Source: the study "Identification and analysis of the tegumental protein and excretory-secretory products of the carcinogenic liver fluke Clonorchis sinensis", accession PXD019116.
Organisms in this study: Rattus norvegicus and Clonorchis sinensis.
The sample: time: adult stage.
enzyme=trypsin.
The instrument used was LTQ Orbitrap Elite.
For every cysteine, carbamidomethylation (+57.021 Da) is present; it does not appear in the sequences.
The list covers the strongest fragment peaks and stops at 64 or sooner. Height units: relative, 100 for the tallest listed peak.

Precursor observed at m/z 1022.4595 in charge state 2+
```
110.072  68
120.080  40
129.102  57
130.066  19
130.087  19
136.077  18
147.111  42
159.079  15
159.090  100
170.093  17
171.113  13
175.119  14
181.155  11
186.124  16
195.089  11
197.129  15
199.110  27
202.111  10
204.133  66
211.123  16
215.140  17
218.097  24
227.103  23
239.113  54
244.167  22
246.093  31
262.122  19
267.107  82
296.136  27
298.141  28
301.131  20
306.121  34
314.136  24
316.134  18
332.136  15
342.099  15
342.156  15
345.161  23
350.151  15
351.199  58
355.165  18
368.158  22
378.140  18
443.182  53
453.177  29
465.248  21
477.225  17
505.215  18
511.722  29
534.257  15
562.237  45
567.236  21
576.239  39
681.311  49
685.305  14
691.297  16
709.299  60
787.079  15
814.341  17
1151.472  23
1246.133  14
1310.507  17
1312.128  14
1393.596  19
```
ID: HETHGFPTDEIEWNFGK (99%)
Error: -3.8 ppm
Explained intensity: 62%
Cleavages seen: 12 of 16
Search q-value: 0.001
Peak identities: y1 = 147.111; y2 = 204.133; y3 = 351.199; y4 = 465.248; b2 = 267.107; b3 = 368.158; b4 = 505.215; b5 = 562.237; b6 = 709.299; b9^2 = 511.722; b10 = 1151.472; b10^2 = 576.239; b12 = 1393.596; y1-H2O = 129.102; y1-NH3 = 130.087; y2-H2O = 186.124; b3-H2O = 350.151; b6-H2O = 691.297; b10-H2O^2 = 567.236; a2 = 239.113; a6 = 681.311; internal HG = 195.089; internal THG = 296.136; internal WN = 301.131; internal PTD = 314.136; internal HGF = 342.156; internal PTDEIE = 685.305; Imm-H = 110.072; Imm-F = 120.080; Imm-W = 159.090